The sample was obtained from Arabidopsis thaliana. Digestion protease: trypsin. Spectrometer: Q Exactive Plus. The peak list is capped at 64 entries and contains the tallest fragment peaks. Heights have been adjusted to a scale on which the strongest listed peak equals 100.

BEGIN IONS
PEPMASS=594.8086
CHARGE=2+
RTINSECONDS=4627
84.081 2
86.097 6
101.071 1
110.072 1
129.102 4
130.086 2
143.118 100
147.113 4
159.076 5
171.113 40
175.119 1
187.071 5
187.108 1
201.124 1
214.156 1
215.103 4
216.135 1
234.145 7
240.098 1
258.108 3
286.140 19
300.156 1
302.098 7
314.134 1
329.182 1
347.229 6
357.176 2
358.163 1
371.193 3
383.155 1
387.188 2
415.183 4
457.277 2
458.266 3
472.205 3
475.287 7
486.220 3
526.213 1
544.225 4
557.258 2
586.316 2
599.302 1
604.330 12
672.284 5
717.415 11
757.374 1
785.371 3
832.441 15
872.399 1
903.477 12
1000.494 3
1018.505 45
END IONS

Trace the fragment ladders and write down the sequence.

For the precursor at m/z 594.8086 in charge state 2+, the neutral mass is 1187.603 Da.

In the y series, reading runs from the C-terminus and begins at water plus a proton (19.018):
y1 147.113: +128.095 = K
y2 234.145: +87.032 = S
y3 347.229: +113.084 = L/I
y4 475.287: +128.058 = Q
y5 604.330: +129.043 = E
y6 717.415: +113.085 = L/I
y7 832.441: +115.026 = D
y8 903.477: +71.036 = A
y9 1018.505: +115.028 = D
From the last y ion up to MH+: 170.10 = maybe A + V, or G + L/I; order not shown

The b series is read from the N-terminus and starts from a proton (1.007):
b2 171.113: +170.106 = maybe A + V, or G + L/I; order not shown
b3 286.140: +115.027 = D
b4 357.176: +71.036 = A
b5 472.205: +115.029 = D

The steps fix <170.106>DADLEQLSK, where a mass stands for residues that they leave open. L is written for L/I.

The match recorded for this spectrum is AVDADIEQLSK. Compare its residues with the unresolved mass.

- AV: calculated 170.106, observed 170.106
Peptide mass: 1187.603 Da (calculated).

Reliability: 99%
Ion assignments: 84.081 (Imm-K-NH3); 86.097 (Imm-L/I); 101.071 (Imm-Q); 129.102 (y1-H2O); 130.086 (y1-NH3); 143.118 (a2); 147.113 (y1); 159.076 (DA-CO internal); 171.113 (b2); 187.071 (DA internal); 187.108 (VD-CO internal); 201.124 (LS internal); 215.103 (VD internal); 216.135 (y2-H2O); 234.145 (y2); 240.098 (EQ-H2O internal); 258.108 (EQ internal); 286.140 (b3); 300.156 (ADI internal); 302.098 (DAD internal); 329.182 (a4); 347.229 (y3); 357.176 (b4); 358.163 (DIE internal); 371.193 (IEQ internal); 415.183 (DADI internal); 457.277 (y4-H2O); 458.266 (y4-NH3); 472.205 (b5); 475.287 (y4); 486.220 (DIEQ internal); 586.316 (y5-H2O); 604.330 (y5); 717.415 (y6); 832.441 (y7); 903.477 (y8); 1000.494 (y9-H2O); 1018.505 (y9)